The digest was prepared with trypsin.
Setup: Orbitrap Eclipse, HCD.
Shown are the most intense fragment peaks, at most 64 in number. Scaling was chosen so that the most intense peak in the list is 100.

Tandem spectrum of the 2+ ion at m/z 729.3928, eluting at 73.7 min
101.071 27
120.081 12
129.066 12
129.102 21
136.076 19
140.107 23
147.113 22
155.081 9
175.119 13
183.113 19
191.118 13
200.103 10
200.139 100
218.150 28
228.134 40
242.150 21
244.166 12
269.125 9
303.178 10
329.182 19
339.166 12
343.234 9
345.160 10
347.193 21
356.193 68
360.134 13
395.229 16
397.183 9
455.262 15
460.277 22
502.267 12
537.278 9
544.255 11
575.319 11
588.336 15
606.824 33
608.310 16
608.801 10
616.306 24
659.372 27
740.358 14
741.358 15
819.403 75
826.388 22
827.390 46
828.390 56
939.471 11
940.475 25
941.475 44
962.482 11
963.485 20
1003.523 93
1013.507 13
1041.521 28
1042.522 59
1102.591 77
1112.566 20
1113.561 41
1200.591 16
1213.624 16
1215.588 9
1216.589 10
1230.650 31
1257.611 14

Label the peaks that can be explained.
* 101.07 = immonium Q
* 129.10 = y1-H2O
* 147.11 = y1
* 200.10 = internal AQ
* 200.14 = a2
* 218.15 = y2
* 228.13 = b2
* 242.15 = internal LQ
* 329.18 = y3-H2O
* 339.17 = b3-NH3
* 345.16 = internal K(+56.03)C(+57.02)
* 347.19 = y3
* 356.19 = b3
* 360.13 = internal C(+57.02)AQ
* 455.26 = b4
* 460.28 = y4
* 502.27 = y8 2+
* 544.26 = internal K(+56.03)C(+57.02)AQ
* 588.34 = y5
* 606.82 = y10-H2O 2+
* 659.37 = y6
* 819.40 = y7
* 1003.52 = y8
* 1102.59 = y9
* 1213.62 = y10-NH3
* 1230.65 = y10

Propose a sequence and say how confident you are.
NLQVK(+56.03)C(+57.02)AQIEAK
Confidence: 90%

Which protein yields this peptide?
Nucleosome assembly protein 1-like 1 (NAP1L1, P55209, Homo sapiens), residues 83 to 94.

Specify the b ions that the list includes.
b2, b3 and b4.

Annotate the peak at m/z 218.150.
Peak m/z 218.150 -> y2: the last 2 residues (AK), charge 1+.

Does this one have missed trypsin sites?
None.